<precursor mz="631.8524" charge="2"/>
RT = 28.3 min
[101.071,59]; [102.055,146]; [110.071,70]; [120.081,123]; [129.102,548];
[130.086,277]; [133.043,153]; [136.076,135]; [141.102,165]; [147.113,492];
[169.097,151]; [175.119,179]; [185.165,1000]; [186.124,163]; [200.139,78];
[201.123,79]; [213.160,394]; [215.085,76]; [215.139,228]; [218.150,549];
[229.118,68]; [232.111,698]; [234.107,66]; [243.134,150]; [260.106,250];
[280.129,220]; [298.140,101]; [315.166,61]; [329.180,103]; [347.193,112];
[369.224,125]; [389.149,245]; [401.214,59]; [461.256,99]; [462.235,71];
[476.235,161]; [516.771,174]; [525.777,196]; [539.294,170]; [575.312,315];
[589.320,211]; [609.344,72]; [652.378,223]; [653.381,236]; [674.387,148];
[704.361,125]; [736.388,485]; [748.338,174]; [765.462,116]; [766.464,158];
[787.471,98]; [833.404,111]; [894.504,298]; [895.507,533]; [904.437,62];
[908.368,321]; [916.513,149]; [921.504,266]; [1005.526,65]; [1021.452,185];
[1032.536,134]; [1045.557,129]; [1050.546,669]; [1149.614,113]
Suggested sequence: LVEK[Carbamidomethyl]FLEEAK
Est. probability: 90%
Modified residues: carbamidomethylation on K4
Chemical formula: C58H95N13O18
Error: -1.2 ppm
Share of listed intensity explained: 58%
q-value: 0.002
Observed mass: 1261.690 Da
Marked peaks:
102.055  immonium E
120.081  immonium F
129.102  y_1-18
130.086  y_1-17
147.113  y_1
185.165  a_2
200.139  y_2-18
201.123  y_2-17
213.160  b_2
215.139  internal LE-28
218.150  y_2
229.118  internal VE
243.134  internal LE
315.166  internal EK[Carbamidomethyl]
329.180  y_3-18
347.193  y_3
461.256  y_7^2
462.235  internal EK[Carbamidomethyl]F
476.235  y_4
516.771  y_8-18^2
525.777  y_8^2
575.312  y_9^2
589.320  y_5
674.387  b_5
736.388  y_6
787.471  b_6
916.513  b_7
921.504  y_7
1032.536  y_8-18
1045.557  b_8
1050.546  y_8
1149.614  y_9

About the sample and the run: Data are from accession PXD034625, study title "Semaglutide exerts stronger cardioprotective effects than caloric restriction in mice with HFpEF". The sample was sourced from Mus musculus. Sample details: material: blood plasma. Proteins were proteolysed with trypsin. Tandem mass spectra were obtained by HCD.